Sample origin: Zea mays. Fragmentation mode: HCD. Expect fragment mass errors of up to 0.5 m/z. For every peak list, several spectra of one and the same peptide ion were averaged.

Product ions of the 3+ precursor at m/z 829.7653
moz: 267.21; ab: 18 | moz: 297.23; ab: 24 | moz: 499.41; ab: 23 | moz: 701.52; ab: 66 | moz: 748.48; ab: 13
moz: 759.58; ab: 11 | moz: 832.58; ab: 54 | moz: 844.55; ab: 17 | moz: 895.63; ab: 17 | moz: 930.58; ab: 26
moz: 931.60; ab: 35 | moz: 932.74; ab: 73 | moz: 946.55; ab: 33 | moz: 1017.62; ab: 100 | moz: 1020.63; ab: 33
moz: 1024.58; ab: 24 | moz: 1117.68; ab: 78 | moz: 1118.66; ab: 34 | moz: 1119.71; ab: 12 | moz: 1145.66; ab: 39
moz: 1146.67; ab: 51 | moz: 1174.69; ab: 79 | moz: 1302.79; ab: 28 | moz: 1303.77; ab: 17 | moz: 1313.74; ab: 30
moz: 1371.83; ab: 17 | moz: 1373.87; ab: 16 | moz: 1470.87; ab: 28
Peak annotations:
701.52,y6
832.58,y7
1020.63,y9
1117.68,y10
1174.69,y11
1302.79,y13
1373.87,y14
1470.87,y15
932.74,y19 2+
946.55,b8
1017.62,b9
1313.74,b13
499.41,a4
1118.66,y10 13C
1303.77,y13 13C
Putative peptide: LFEHPPPQAPAGAGPSTMTVTRPK
Confidence: very likely
Formula: C111H175N31O32S
Calculated monoisotopic mass: 2486.2740 Da
Residues the ladder does not order: L1-P5, P6-Q8, G12-A13, S16-T17, T19-K24